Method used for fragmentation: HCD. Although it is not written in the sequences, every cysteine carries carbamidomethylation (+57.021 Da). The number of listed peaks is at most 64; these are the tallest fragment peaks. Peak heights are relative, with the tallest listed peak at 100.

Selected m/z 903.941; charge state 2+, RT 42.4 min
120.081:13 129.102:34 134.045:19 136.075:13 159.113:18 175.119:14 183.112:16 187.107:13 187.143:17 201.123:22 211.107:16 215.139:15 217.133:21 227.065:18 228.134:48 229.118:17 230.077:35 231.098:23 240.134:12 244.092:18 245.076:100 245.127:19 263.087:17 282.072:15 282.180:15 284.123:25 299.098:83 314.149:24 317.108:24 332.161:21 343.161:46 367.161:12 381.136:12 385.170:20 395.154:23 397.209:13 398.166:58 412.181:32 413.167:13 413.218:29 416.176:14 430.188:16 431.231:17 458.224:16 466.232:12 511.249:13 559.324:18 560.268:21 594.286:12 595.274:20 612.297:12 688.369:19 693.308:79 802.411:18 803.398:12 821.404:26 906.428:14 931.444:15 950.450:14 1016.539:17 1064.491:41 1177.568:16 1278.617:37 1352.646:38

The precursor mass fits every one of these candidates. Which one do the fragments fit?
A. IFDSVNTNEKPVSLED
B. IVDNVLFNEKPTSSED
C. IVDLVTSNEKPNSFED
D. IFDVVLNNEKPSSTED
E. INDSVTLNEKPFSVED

Option E, INDSVTLNEKPFSVED. Series b and y, matched ions: 2 for A, 2 for B, 2 for C, 2 for D and 11 for E.

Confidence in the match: 99%
Peak annotations: y1 134.045; y2 263.087; y6 693.308; y7 821.404; y8 950.450; y9 1064.491; y10 1177.568; y11 1278.617; b2 228.134; b3 343.161; b4 430.188; y2-H2O 245.076; y7-H2O 803.398; b2-NH3 211.107; b4-H2O 412.181; b4-NH3 413.167; b5-H2O 511.249; b6-H2O 612.297; internal NDS-H2O 299.098; internal PFS-H2O 314.149; internal NDS 317.108; internal PFS 332.161; internal NDSV 416.176; internal PFSV 431.231; internal TLNE 458.224; internal PFSVE 560.268; immonium F 120.081